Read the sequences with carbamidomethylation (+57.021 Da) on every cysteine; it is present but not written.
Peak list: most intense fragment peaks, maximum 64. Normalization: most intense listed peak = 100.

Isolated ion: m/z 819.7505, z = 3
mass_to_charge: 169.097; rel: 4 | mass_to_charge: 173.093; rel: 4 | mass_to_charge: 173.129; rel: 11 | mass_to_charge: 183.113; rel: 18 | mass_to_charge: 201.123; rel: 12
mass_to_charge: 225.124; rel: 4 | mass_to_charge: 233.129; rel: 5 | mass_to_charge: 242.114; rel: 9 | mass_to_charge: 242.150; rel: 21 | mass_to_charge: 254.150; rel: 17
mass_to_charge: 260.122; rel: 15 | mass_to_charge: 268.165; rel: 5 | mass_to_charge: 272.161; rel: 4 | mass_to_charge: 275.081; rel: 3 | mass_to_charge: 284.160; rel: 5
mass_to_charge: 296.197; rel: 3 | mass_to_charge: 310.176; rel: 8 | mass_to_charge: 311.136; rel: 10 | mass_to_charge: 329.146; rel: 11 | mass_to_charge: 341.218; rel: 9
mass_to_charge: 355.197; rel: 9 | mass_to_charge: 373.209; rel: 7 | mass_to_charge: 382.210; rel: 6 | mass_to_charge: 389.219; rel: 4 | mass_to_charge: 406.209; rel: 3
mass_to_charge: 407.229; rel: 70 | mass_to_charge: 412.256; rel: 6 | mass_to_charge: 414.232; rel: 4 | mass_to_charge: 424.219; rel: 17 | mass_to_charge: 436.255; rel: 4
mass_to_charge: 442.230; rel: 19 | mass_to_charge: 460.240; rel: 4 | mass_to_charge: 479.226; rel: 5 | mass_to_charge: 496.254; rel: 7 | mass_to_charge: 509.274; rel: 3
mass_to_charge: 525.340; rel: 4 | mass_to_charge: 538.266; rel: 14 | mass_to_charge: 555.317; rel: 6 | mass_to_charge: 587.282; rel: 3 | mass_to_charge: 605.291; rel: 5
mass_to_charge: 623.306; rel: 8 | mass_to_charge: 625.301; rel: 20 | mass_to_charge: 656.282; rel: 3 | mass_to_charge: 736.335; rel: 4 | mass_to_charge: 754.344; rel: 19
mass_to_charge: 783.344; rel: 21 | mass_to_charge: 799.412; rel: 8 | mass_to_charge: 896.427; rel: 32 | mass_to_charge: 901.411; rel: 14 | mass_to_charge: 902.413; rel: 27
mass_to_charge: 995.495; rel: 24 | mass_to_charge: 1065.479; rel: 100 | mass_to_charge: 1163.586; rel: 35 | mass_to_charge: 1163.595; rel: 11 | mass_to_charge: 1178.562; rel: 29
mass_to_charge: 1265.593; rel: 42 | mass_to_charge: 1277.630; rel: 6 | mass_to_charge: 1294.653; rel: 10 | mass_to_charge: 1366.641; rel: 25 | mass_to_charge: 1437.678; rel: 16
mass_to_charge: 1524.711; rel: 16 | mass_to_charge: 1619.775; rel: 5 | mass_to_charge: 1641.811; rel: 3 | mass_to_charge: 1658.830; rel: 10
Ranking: {"LQVALNCPGINNPAVICNTNFK": "99%"}
Elemental formula: C106H173N31O32S2; Calculated monoisotopic mass: 2456.2304 Da; Precursor error: -0.3 ppm; Bond coverage: 11 of 21; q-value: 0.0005; Observed mass: 2456.230 Da; Residues the ladder does not order: L1-Q2, N6-C7, P8-N11, P13-A14, C17-N18, T19-K22
Assigned peaks: b2-NH3 (225.124); b2 (242.150); int PGI (268.165); b3 (341.218); int PGIN (382.210); b4 (412.256); int PGINN (496.254); y4 (509.274); b5 (525.340); y6 (783.344); b7 (799.412); y7 (896.427); y8 (995.495); y10 (1163.586); y11 (1277.630); b12 (1294.653); y15-NH3 (1641.811); y15 (1658.830)

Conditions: Sample organism: Nematostella vectensis. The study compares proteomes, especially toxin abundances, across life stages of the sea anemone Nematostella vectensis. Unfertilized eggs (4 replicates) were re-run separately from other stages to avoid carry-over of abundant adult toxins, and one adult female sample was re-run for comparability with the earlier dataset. Protein digestion was performed with trypsin. Data acquired on Q Exactive. Fragment peaks have been charge-reduced to 1+ wherever their charge could be determined.